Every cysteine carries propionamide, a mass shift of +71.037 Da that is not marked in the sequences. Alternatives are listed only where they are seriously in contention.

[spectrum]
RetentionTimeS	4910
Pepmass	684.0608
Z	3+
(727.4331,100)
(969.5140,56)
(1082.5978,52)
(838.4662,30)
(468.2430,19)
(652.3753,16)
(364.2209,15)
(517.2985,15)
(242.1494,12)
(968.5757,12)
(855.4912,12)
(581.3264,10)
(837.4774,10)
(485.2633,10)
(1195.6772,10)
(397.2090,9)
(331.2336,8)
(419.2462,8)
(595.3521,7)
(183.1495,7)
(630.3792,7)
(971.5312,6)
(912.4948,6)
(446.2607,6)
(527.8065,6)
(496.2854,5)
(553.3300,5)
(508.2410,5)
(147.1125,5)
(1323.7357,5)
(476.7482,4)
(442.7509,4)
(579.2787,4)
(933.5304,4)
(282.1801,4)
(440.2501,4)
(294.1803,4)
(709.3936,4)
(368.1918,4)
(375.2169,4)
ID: KGPNVVGPYGLLQPIADAIK, secure
Mods: none; Molecular formula: C95H156N24O26; Precursor mass error: -0.8 ppm; Intensity explained: 90%; Cleavages seen: 14 of 19; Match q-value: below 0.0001; Measured neutral mass: 2049.161 Da; Residues whose order the peaks leave open: K1-V5, A18-I19
Annotation: 727.4331 [y7], 969.5140 [b10], 1082.5978 [b11], 838.4662 [y8-NH3], 468.2430 [internal PIADA], 652.3753 [b7], 364.2209 [y7(2+)], 517.2985 [y5], 242.1494 [internal LQ], 968.5757 [y9], 855.4912 [y8], 581.3264 [internal PIADAI], 837.4774 [y8-H2O], 485.2633 [b10(2+)], 1195.6772 [b12], 397.2090 [internal PIAD], 331.2336 [y3], 419.2462 [y8-H2O(2+)], 595.3521 [b6], 630.3792 [y6], 912.4948 [b9], 446.2607 [y4], 496.2854 [b5], 147.1125 [y1], 1323.7357 [b13], 476.7482 [b10-NH3(2+)], 282.1801 [internal PIA], 368.1918 [internal GPNV], 375.2169 [b8(2+)]

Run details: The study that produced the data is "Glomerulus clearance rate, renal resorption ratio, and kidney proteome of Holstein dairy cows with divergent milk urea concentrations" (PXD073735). In terms of species, the sample is from Bos taurus. The sample: strain: German Holstein; material: kidney cortex and medulla; medium: total mixed ration, 15% crude protein. Proteolytic enzyme: trypsin. Instrument: Q Exactive HF.